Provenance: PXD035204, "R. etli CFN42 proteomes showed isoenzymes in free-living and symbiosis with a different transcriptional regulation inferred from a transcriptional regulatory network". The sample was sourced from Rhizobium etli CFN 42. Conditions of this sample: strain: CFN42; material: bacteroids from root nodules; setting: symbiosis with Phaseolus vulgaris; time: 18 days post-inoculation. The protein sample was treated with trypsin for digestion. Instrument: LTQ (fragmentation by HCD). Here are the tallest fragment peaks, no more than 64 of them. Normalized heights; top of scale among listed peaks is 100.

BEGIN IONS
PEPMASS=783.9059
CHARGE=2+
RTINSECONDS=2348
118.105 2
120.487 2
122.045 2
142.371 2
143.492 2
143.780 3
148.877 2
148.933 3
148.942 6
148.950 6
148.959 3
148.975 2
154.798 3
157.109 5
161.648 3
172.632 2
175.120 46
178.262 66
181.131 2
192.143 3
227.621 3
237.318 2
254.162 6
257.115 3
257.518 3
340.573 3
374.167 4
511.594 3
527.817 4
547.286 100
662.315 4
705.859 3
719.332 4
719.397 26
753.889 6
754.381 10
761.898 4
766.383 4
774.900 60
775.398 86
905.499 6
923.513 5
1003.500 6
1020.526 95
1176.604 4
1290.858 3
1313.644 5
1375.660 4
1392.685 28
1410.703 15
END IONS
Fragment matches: 175.120 y1, 547.286 y5, 662.315 y6, 775.398 y7, 1313.644 y13, 1410.703 y14, 705.859 y14^2, 254.162 b2, 905.499 b9, 1020.526 b10, 1392.685 b14, 157.109 y1-H2O, 374.167 y3-NH3, 1003.500 b10-NH3, 1375.660 b14-NH3, 774.900 precursor-H2O^2
Peptide candidates:
1. RPASHVSGLN[Deamidated]GVTDR	firm
Elemental formula: C64H107N23O23; Intensity explained: 70%; Backbone bonds with an ion: 6 of 14; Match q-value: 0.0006; From protein: Type IV secretion system protein (virB11a, Q2K2E2); Order not fixed by the main ion series: A3-G8, G11-D14